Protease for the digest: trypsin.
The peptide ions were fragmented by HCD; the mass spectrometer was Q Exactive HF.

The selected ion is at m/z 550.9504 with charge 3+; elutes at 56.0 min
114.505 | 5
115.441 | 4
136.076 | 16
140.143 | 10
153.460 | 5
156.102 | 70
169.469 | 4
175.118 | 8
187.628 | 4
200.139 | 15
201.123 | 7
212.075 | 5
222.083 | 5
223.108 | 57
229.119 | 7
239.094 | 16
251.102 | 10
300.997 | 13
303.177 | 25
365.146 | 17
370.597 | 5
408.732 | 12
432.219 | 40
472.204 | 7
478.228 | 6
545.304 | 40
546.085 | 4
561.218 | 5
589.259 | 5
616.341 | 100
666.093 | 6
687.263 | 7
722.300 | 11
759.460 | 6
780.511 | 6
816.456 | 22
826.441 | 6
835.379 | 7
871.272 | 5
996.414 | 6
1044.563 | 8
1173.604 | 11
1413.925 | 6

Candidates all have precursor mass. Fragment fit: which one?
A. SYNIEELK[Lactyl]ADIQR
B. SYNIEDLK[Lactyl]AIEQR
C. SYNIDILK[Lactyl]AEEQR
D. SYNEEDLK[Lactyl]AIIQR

Choice B (SYNIEDLK[Lactyl]AIEQR). Totals of matched b and y ions: 7 for A, 14 for B, 7 for C and 4 for D.

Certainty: 0.90
Fragment matches:
Imm-Y: 136.076
y1: 175.118
int DL-CO: 201.123
a2: 223.108
int DL: 229.119
b2: 251.102
y2: 303.177
b3: 365.146
y6++: 408.732
y3: 432.219
int NIED: 472.204
b4: 478.228
y4: 545.304
b5-H2O: 589.259
y5: 616.341
b6: 722.300
y6: 816.456
b7: 835.379
y8: 1044.563
y9: 1173.604